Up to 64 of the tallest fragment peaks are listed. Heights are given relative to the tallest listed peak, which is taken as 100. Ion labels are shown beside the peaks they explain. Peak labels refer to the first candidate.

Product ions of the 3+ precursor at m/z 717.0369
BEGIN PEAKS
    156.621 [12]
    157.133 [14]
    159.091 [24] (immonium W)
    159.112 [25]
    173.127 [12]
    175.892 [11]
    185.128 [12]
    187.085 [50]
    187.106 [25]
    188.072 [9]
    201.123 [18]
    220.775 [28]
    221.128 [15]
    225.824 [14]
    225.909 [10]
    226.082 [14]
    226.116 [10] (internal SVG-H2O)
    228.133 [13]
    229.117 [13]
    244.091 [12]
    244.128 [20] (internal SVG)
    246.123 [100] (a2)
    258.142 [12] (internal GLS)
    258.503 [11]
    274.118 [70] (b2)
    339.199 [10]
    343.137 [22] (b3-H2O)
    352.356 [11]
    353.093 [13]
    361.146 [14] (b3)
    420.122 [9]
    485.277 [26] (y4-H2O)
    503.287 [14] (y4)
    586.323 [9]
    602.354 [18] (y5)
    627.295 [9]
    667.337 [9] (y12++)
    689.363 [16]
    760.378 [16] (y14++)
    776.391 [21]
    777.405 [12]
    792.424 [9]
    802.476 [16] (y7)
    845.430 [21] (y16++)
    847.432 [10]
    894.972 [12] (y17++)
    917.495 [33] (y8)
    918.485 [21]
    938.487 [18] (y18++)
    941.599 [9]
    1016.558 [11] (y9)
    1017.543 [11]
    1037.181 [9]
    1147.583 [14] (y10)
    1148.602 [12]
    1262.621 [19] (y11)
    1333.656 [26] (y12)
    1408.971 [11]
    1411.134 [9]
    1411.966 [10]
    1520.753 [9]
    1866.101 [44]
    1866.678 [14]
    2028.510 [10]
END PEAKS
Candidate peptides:
1. SWSVGLSVADMVDSIVNNKK: 99%
Monoisotopic mass: 2148.0885 Da | Matched intensity: 46% | Cleavages seen: 12 of 19 | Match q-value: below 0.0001 | Precursor neutral mass: 2148.089 Da

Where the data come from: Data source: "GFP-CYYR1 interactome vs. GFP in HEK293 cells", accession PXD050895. Sample from Homo sapiens. Sample conditions: strain: HEK293; material: cell lysate; extract: GFP-Trap affinity pull-down. Digestion protease: trypsin. MS2 spectra: HCD, acquired on Q Exactive HF-X.